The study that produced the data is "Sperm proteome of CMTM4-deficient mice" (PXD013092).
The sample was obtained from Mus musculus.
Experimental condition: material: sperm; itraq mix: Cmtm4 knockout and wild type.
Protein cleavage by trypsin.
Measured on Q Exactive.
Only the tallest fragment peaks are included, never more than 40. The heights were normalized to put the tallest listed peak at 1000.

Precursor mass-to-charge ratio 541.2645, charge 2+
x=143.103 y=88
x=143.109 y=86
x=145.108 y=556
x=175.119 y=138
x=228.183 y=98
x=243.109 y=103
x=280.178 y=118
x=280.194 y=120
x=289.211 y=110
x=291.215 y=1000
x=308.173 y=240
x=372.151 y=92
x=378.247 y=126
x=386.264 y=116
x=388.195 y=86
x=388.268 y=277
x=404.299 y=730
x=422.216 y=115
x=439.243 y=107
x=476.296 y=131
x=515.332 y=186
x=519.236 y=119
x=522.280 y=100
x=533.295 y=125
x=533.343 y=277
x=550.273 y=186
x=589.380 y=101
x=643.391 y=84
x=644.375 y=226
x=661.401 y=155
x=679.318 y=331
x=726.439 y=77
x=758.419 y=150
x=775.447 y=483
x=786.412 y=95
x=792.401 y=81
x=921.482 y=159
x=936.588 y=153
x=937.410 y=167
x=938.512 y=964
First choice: [iTRAQ4plex]-GEGMPQYR, 0.90
Modified residues: an iTRAQ 4-plex tag on the N-terminus | Molecular formula: C43[13C]3H72N13[15N]O14S | Theoretical neutral mass: 1080.5144 Da | Precursor mass error: +0.0 ppm | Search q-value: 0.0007 | From protein: DnaJ homolog subfamily A member 2 (Dnaja2, Q9QYJ0) | Organism: Mus musculus | Residues the ladder does not order: G1-G3, P5-Y7
Fragment assignments: 175.119 (y1); 388.195 (b3); 519.236 (b4); 145.108 (cleaved tag)